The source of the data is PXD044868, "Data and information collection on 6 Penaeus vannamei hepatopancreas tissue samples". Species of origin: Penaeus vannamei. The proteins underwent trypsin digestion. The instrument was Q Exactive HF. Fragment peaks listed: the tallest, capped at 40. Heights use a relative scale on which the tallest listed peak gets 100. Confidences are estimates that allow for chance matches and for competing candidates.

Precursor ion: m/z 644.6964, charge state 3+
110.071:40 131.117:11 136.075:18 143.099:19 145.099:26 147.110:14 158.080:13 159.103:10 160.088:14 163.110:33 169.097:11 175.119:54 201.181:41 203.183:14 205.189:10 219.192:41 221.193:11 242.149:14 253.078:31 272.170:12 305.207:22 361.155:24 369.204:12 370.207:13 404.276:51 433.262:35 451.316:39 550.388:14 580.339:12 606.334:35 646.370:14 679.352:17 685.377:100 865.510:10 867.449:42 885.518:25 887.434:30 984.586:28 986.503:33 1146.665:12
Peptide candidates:
1) [+304.2054]-GAFTGEISPAM[+15.9949]VK[+304.2054] [good, 90%]
Modified residues: an iTRAQ 8-plex tag on the N-terminus, oxidation on M11 and an iTRAQ 8-plex tag on K13
Precursor mass error: +1.4 ppm
Share of listed intensity explained: 15%
Protein: Triosephosphate isomerase (TIM, K0E682)
Location: 73-85
Order not shown by the fragments: G1-F3, T4-E6, I7-S8, P9-M11
Interpreted peaks:
y5++: 433.262
y1: 451.316
y2: 550.388
b3: 580.339
y5: 865.510
b6: 867.449